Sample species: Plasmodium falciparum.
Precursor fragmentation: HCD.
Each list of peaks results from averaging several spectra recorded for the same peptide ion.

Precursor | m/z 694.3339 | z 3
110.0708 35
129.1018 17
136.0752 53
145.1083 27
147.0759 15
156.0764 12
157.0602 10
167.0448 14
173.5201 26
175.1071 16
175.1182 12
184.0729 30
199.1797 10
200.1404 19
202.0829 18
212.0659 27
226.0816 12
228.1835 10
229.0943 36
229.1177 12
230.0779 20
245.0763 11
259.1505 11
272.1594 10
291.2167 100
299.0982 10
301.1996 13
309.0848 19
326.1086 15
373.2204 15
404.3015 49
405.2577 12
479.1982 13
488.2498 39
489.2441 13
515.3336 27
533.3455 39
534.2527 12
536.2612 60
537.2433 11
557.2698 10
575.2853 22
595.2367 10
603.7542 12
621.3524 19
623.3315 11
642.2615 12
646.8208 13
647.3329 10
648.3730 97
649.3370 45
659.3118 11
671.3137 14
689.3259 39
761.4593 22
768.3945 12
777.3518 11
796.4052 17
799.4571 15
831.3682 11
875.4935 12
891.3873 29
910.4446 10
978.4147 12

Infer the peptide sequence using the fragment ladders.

The precursor sits at m/z 694.3339 with charge 3+, so the neutral mass is 2079.980 Da.

y series, read from the C-terminus, beginning at water plus a proton (19.018):
y1 291.2167: +272.1989 = K(+144.10)
y2 404.3015: +113.0848 = L/I
y3 533.3455: +129.0440 = E
y4 648.3730: +115.0275 = D
y5 761.4593: +113.0863 = L/I
y6 875.4935: +114.0342 = N
From the final y ion to the whole peptide (MH+): 1205.49 = a gap of unknown composition

b-ion series, N-terminus onward, starting at 1.007 (a proton):
b2 373.2204: +372.2131 = a gap consistent with D + L/I, or E + V, or M + P, after taking off the terminal +144.10
b3 488.2498: +115.0294 = D
b4 575.2853: +87.0355 = S
b5 689.3259: +114.0406 = N
b7 891.3873: +202.0614 = a gap consistent with A + M, or C + V, or D + S
b8 978.4147: +87.0274 = S

Between the cleavages of b 978.4147 and y 875.4935, by the precursor mass: 228.09 = a gap consistent with M + P, or N + N

What the steps support is <gap 372.2131>DSN<gap 202.0614>S<gap 228.09>NLDELK[iTRAQ4plex]; they leave the rest open. Leu and Ile weigh the same, so both are written L.

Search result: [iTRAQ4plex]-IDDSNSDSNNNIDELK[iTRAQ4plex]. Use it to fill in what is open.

[iTRAQ4plex]-ID weighs 372.213, for the gap of 372.2131.
SD weighs 202.059, for the gap of 202.0614.
NN weighs 228.086, for the gap of 228.09.
Calculated mass 2079.980 Da; observed 2079.980 Da.

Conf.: very high
Peaks accounted for: 291.2167: y(1); 404.3015: y(2); 533.3455: y(3); 648.3730: y(4); 761.4593: y(5); 875.4935: y(6); 373.2204: b(2); 488.2498: b(3); 575.2853: b(4); 689.3259: b(5); 891.3873: b(7); 978.4147: b(8); 515.3336: y(3)-H2O; 557.2698: b(4)-H2O; 671.3137: b(5)-H2O; 145.1083: intact tag